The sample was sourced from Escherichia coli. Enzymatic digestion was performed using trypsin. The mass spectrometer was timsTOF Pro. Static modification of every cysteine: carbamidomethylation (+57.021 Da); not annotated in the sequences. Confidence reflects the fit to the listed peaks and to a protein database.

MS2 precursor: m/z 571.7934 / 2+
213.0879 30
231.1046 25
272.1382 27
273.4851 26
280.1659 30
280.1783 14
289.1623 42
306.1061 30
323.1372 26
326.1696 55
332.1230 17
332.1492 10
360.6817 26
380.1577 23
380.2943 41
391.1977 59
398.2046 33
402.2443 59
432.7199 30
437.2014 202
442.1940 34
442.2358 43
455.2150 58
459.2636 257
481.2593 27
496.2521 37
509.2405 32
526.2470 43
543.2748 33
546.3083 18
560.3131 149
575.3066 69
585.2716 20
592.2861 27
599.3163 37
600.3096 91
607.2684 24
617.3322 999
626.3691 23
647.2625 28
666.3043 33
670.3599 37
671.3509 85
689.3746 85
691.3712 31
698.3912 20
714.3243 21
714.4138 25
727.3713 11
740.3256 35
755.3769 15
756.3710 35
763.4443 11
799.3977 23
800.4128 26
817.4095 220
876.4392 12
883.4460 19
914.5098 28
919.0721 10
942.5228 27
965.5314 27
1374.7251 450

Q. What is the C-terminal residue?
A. It is arginine (R).

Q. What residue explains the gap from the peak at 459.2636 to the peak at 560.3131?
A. The spacing comes out at 101.0495. That corresponds to threonine (T), residue mass 101.0477.

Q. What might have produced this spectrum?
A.
* (-17.03)-QLTEAGTGLNR - 0.99

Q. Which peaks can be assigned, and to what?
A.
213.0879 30 unassigned
231.1046 25 unassigned
272.1382 27 y2-NH3+
273.4851 26 unassigned
280.1659 30 unassigned
280.1783 14 unassigned
289.1623 42 y2+
306.1061 30 unassigned
323.1372 26 unassigned
326.1696 55 b3+
332.1230 17 unassigned
332.1492 10 unassigned
360.6817 26 unassigned
380.1577 23 unassigned
380.2943 41 unassigned
391.1977 59 unassigned
398.2046 33 unassigned
402.2443 59 y3+
432.7199 30 unassigned
437.2014 202 b4-H2O+
442.1940 34 unassigned
442.2358 43 y4-NH3+
455.2150 58 b4+
459.2636 257 y4+
481.2593 27 unassigned
496.2521 37 unassigned
509.2405 32 unassigned
526.2470 43 b5+
543.2748 33 unassigned
546.3083 18 unassigned
560.3131 149 y5+
575.3066 69 unassigned
585.2716 20 unassigned
592.2861 27 unassigned
599.3163 37 y6-H2O+
600.3096 91 y6-NH3+
607.2684 24 unassigned
617.3322 999 y6+
626.3691 23 unassigned
647.2625 28 unassigned
666.3043 33 b7-H2O+
670.3599 37 y7-H2O+
671.3509 85 y7-NH3+
689.3746 85 unassigned
691.3712 31 unassigned
698.3912 20 unassigned
714.3243 21 unassigned
714.4138 25 unassigned
727.3713 11 unassigned
740.3256 35 unassigned
755.3769 15 unassigned
756.3710 35 unassigned
763.4443 11 unassigned
799.3977 23 y8-H2O+
800.4128 26 unassigned
817.4095 220 y8+
876.4392 12 unassigned
883.4460 19 unassigned
914.5098 28 unassigned
919.0721 10 unassigned
942.5228 27 unassigned
965.5314 27 unassigned
1374.7251 450 unassigned

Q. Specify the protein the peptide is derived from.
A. Ribosomal large subunit pseudouridine synthase C (rluC, Q8X8J3), residues 269 to 279.

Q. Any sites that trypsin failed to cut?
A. There are none.